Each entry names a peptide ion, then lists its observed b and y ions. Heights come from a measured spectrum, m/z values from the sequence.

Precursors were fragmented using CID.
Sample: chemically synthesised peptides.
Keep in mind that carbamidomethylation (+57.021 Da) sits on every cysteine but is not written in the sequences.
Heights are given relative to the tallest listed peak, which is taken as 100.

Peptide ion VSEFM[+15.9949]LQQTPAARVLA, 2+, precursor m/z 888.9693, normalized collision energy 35
302.207 1 y3
316.150 1 b3
458.309 1 y4
463.219 1 b4
529.346 9 y5
584.346 2 y11 2+
600.383 4 y6
610.254 3 b5
697.436 72 y7
723.338 10 b6
731.398 8 y13 2+
738.369 10 b13 2+
787.903 17 b14 2+
795.919 16 y14 2+
798.483 32 y8
839.435 8 y15 2+
844.445 100 b15 2+
851.397 12 b7
926.542 15 y9
979.455 13 b8
1054.600 13 y10
1080.503 27 b9
1167.684 8 y11
1177.556 2 b10
1248.593 6 b11
1314.720 4 y12
1319.630 1 b12
1461.788 1 y13
1475.731 1 b13
1574.800 1 b14
1590.831 1 y14
1677.863 1 y15

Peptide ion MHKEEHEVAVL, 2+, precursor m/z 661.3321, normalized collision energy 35
231.170 1 y2
269.107 6 b2
302.207 1 y3
397.202 1 b3
401.276 1 y4
461.198 1 b7 2+
510.732 7 b8 2+
526.244 1 b4
527.282 1 y9 2+
530.318 3 y5
546.251 31 b9 2+
595.785 100 b10 2+
595.812 100 y10 2+
655.287 1 b5
667.377 1 y6
792.346 2 b6
796.420 1 y7
921.388 2 b7
925.463 2 y8
1020.457 5 b8
1053.557 6 y9
1091.494 4 b9
1190.562 1 b10
1190.616 1 y10

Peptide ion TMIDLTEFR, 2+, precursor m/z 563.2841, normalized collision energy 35
175.119 1 y1
233.095 30 b2
322.187 10 y2
333.184 1 y5 2+
346.180 10 b3
447.240 11 y7 2+
451.230 12 y3
461.206 10 b4
512.760 2 y8 2+
552.278 26 y4
574.291 6 b5
665.362 11 y5
675.338 6 b6
780.389 45 y6
804.381 5 b7
893.473 100 y7
951.449 2 b8
1024.513 1 y8

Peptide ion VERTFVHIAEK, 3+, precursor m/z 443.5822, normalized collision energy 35
147.113 17 y1
174.100 1 y3 2+
193.113 1 b3 2+
229.118 3 b2
276.155 6 y2
299.171 61 y5 2+
317.171 4 b5 2+
347.193 37 y3
348.706 8 y6 2+
366.706 3 b6 2+
385.219 6 b3
435.235 100 b7 2+
460.277 72 y4
472.764 2 y8 2+
486.267 4 b4
491.777 55 b8 2+
527.296 49 b9 2+
550.814 12 y9 2+
591.817 89 b10 2+
597.336 44 y5
615.336 27 y10 2+
633.336 30 b5
696.404 5 y6
732.404 72 b6
843.472 1 y7
869.463 13 b7
944.520 1 y8
982.547 1 b8
1053.584 1 b9

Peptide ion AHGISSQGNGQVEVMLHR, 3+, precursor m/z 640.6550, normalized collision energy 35
209.103 34 b2
266.125 16 b3
277.140 2 b6 2+
312.178 25 y2
328.189 4 y5 2+
341.169 4 b7 2+
379.209 16 b4
392.710 9 y6 2+
425.262 27 y3
426.702 11 b9 2+
442.245 15 y7 2+
455.212 11 b10 2+
466.241 11 b5
506.274 11 y8 2+
519.242 16 b11 2+
553.273 13 b6
556.302 100 y4
568.776 15 b12 2+
591.806 14 y10 2+
620.317 42 y11 2+
633.297 13 b13 2+
655.371 35 y5
681.331 15 b7
682.831 16 b14 2+
684.346 10 y12 2+
727.862 29 y13 2+
738.353 7 b8
748.352 11 b15 2+
784.413 71 y6
804.894 4 b16 2+
827.920 27 y15 2+
852.396 14 b9
873.423 19 b17 2+
883.482 40 y7
909.417 6 b10
1011.540 5 y8
1037.476 13 b11
1068.562 5 y9
1136.544 5 b12
1182.605 2 y10
1239.626 3 y11
1265.587 2 b13
1364.655 1 b14
1367.685 1 y12
1495.696 1 b15
1608.780 1 b16

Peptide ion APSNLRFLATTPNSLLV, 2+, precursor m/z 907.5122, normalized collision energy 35
256.129 1 b3
344.254 1 y3
370.172 1 b4
431.286 1 y4
450.259 1 b8 2+
483.256 4 b5
536.301 1 b10 2+
545.329 1 y5
635.351 1 b12 2+
639.357 11 b6
642.382 65 y6
666.388 1 y12 2+
692.373 5 b13 2+
722.930 1 y13 2+
735.889 5 b14 2+
743.430 45 y7
786.426 11 b7
823.467 5 y15 2+
844.477 15 y8
848.973 78 b16 2+
899.510 17 b8
915.515 11 y9
970.547 53 b9
1028.599 5 y10
1071.595 67 b10
1172.642 100 b11
1175.667 5 y11
1269.695 1 b12
1331.768 4 y12
1383.738 4 b13
1444.852 1 y13
1470.770 2 b14
1558.895 1 y14
1583.854 3 b15
1645.927 1 y15
1696.938 1 b16

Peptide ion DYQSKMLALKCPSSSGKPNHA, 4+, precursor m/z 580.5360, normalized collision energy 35
171.082 1 y3 2+
227.114 4 y2
237.458 1 y7 3+
279.098 5 b2
283.656 1 y5 2+
295.479 1 y9 3+
311.645 1 b5 2+
312.167 2 y6 2+
341.157 3 y3
355.683 5 y7 2+
377.165 2 b6 2+
381.173 4 y11 3+
393.546 2 b10 3+
399.199 3 y8 2+
407.156 3 b3
433.707 3 b7 2+
438.210 14 y4
442.715 4 y9 2+
461.566 7 y13 3+
469.226 2 b8 2+
479.241 5 b12 3+
485.245 8 y14 3+
491.241 16 y10 2+
494.188 10 b4
508.251 8 b13 3+
522.940 9 y15 3+
537.262 6 b14 3+
566.273 25 b15 3+
566.305 25 y5
571.256 100 y11 2+
589.816 5 b10 2+
609.319 8 y17 3+
622.283 7 b5
623.326 9 y6
627.978 4 b17 3+
635.304 18 y12 2+
638.329 35 y18 3+
660.329 5 b18 3+
669.831 21 b11 2+
681.015 18 y19 3+
691.846 48 y13 2+
698.343 8 b19 3+
710.358 8 y7
718.357 7 b12 2+
727.364 18 y14 2+
735.370 10 y20 3+
753.324 9 b6
761.873 9 b13 2+
783.906 10 y15 2+
797.390 15 y8
805.389 6 b14 2+
848.905 1 b15 2+
849.427 6 y16 2+
866.408 5 b7
877.416 2 b16 2+
884.422 4 y9
913.474 2 y17 2+
937.445 8 b8
941.464 3 b17 2+
981.475 5 y10
1050.529 7 b9
1141.505 2 y11
1178.624 1 b10
1269.600 1 y12

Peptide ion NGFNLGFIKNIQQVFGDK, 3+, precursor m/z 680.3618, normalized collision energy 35
262.140 2 y2
283.153 1 y5 2+
319.140 14 b3
319.161 14 y3
347.182 2 y6 2+
411.211 4 y7 2+
433.183 3 b4
466.230 7 y4
496.272 2 b9 2+
524.775 8 y9 2+
546.267 16 b5
553.293 5 b10 2+
565.298 9 y5
588.822 13 y10 2+
603.289 6 b6
609.835 19 b11 2+
645.364 32 y11 2+
693.357 12 y6
718.898 16 y12 2+
747.409 100 y13 2+
750.357 5 b7
787.428 7 b14 2+
821.415 22 y7
860.973 97 y15 2+
863.441 9 b8
934.507 48 y16 2+
963.018 12 y17 2+
991.536 8 b9
1048.542 3 y9
1105.579 3 b10
1176.637 1 y10
1218.663 1 b11
1289.721 1 y11
1346.722 1 b12
1573.849 1 b14
1777.938 1 b16

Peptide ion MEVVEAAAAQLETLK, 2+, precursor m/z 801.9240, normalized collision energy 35
260.197 3 y2
261.090 10 b2
360.159 16 b3
361.245 43 y3
437.256 12 y8 2+
459.227 16 b4
490.287 50 y4
508.293 9 y10 2+
588.270 29 b5
603.371 35 y5
622.348 8 y12 2+
659.307 40 b6
730.344 63 b7
731.430 71 y6
736.404 18 y14 2+
801.381 1 b8
872.418 50 b9
873.504 100 y8
944.541 65 y9
1000.477 24 b10
1015.578 52 y10
1113.561 53 b11
1144.621 40 y11
1242.604 53 b12
1243.689 47 y12
1342.758 12 y13
1343.651 11 b13
1456.735 17 b14
1471.800 1 y14

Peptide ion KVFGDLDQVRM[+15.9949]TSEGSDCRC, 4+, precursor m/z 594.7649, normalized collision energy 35
168.078 1 y2 2+
179.048 11 y1
188.123 1 b3 2+
228.171 3 b2
248.094 2 y3 2+
274.147 2 b5 2+
305.607 7 y4 2+
330.689 1 b6 2+
335.150 7 y2
349.123 11 y5 2+
375.239 3 b3
377.634 29 y6 2+
388.203 4 b7 2+
432.261 2 b4
442.155 10 y7 2+
452.232 7 b8 2+
469.575 9 b12 3+
485.671 1 y8 2+
495.180 29 y3
498.585 10 b13 3+
501.766 13 b9 2+
534.554 5 y13 3+
536.195 29 y9 2+
541.600 12 b14 3+
547.287 12 b5
560.607 28 b15 3+
589.617 1 b16 3+
609.713 2 y10 2+
610.207 33 y4
610.591 33 y15 3+
627.960 16 b17 3+
653.335 9 b11 2+
660.372 6 b6
667.940 2 y17 3+
681.303 3 b18 3+
687.763 7 y11 2+
697.239 15 y5
703.858 31 b12 2+
733.337 22 b19 3+
737.298 13 y12 2+
747.375 51 b13 2+
749.986 11 y19 3+
754.261 34 y6
775.398 10 b7
811.896 100 b14 2+
840.406 35 b15 2+
858.840 1 y14 2+
883.303 16 y7
903.457 5 b8
915.382 1 y15 2+
941.436 4 b17 2+
970.335 1 y8
1001.407 1 y17 2+
1002.525 1 b9
1021.451 1 b18 2+
1071.383 1 y9
1099.502 1 b19 2+
1124.475 1 y19 2+
1158.627 1 b10
1218.418 1 y10
1305.662 1 b11
1406.710 1 b12

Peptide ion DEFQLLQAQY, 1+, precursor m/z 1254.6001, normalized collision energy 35
381.177 1 y3
392.145 2 b3
509.235 6 y4
520.204 4 b4
622.320 7 y5
633.288 18 b5
735.404 4 y6
746.372 41 b6
863.462 3 y7
874.430 29 b7
945.468 100 b8
1010.531 5 y8
1073.526 54 b9
1139.573 1 y9

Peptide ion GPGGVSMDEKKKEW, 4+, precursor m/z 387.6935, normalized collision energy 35
155.081 5 b2
197.448 1 y4 3+
205.097 2 y1
212.103 1 b3
231.621 1 y3 2+
240.146 7 y5 3+
269.124 5 b4
283.161 4 y6 3+
295.668 1 y4 2+
321.503 2 y7 3+
334.140 2 y2
362.846 1 b11 3+
365.183 10 y8 3+
368.193 15 b5
394.194 34 y9 3+
405.545 1 b12 3+
424.237 9 y6 2+
446.224 2 y11 3+
448.559 6 b13 3+
455.225 9 b6
462.235 1 y3
465.231 100 y12 3+
479.719 2 b10 2+
481.751 57 y7 2+
497.582 8 y13 3+
586.265 1 b7
590.330 1 y4
607.814 1 b12 2+
640.321 5 y10 2+
668.832 1 y11 2+
672.335 1 b13 2+
697.343 1 y12 2+
701.292 1 b8
718.425 1 y5
830.335 1 b9
847.467 1 y6
958.430 1 b10
962.494 1 y7

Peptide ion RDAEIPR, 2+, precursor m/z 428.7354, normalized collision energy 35
175.119 1 y1
236.611 1 b4 2+
257.653 1 y4 2+
272.135 1 b2
272.172 1 y2
293.153 1 b5 2+
293.171 1 y5 2+
343.172 100 b3
350.685 1 y6 2+
385.256 1 y3
472.215 1 b4
514.298 1 y4
585.299 1 b5
585.336 1 y5
682.352 1 b6
700.362 1 y6

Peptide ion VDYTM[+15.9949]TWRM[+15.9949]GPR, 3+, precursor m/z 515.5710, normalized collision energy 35
165.100 1 y3 2+
175.119 1 y1
215.103 10 b2
238.618 1 y4 2+
272.172 1 y2
316.668 2 y5 2+
329.193 1 y3
378.166 1 b3
409.708 2 y6 2+
460.232 3 y7 2+
476.229 1 y4
479.214 1 b4
533.750 8 y8 2+
535.242 1 b8 2+
584.273 9 y9 2+
608.760 1 b9 2+
626.249 1 b5
632.330 1 y5
637.271 1 b10 2+
665.805 100 y10 2+
685.797 1 b11 2+
723.319 40 y11 2+
727.297 1 b6
818.409 1 y6
913.376 1 b7